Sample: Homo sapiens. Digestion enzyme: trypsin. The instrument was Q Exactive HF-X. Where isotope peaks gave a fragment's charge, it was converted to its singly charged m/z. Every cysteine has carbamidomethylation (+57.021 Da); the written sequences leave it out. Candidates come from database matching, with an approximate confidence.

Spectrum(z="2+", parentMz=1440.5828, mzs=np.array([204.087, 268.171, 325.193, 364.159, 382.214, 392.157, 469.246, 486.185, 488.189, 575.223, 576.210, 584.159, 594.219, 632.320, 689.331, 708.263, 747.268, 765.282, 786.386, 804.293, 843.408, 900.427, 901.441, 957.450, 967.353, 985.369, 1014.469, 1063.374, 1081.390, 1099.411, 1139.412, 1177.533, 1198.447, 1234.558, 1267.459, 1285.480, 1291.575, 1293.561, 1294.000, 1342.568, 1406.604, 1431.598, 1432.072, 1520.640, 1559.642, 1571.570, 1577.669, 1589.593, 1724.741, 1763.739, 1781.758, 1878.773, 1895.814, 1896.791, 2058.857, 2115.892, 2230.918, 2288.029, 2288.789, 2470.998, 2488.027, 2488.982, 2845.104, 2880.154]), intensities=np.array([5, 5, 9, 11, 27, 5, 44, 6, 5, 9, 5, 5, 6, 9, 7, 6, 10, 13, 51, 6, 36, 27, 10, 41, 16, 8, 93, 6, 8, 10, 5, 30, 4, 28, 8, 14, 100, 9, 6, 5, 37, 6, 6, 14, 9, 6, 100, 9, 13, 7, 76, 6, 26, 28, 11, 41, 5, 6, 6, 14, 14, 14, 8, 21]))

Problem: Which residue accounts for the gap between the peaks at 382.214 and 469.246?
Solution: The two peaks differ by 87.032; this matches serine (S), residue mass 87.032.

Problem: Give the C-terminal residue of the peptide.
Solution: It is arginine (R).

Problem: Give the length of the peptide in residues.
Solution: Number of residues: 33.

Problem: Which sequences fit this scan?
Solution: GGGGYGGSGDGYNGFGNDGGYGGGGPGYSGGSR(+6.02)
Posterior probability: 99%

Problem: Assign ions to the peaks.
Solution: y15 (1291.58), y18 (1577.67), y12 (1014.47), y20 (1781.76), y8 (786.39), y5 (469.25), y11 (957.45), y23 (2115.89), y16 (1406.60), y9 (843.41), y13 (1177.53), y14 (1234.56), y10 (900.43), y4 (382.21), y21 (1895.81), precursor (2880.15), b12-H2O (967.35), y17 (1520.64), b15-H2O (1285.48), y28-H2O (2471.00), b10 (765.28), y19 (1724.74), a5 (364.16), y22 (2058.86), b10-H2O (747.27), b13 (1099.41), b8-H2O (575.22), b18 (1589.59), y3 (325.19), b12 (985.37), b13-H2O (1081.39), y20-H2O (1763.74), y7 (689.33), b18-H2O (1571.57), y21-NH3 (1878.77), precursor-NH3^2 (1432.07), b11-H2O (804.29), y2 (268.17), b14-NH3 (1139.41), b5 (392.16), b7-H2O (488.19), y24 (2230.92)

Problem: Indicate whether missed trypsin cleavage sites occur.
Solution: It has none.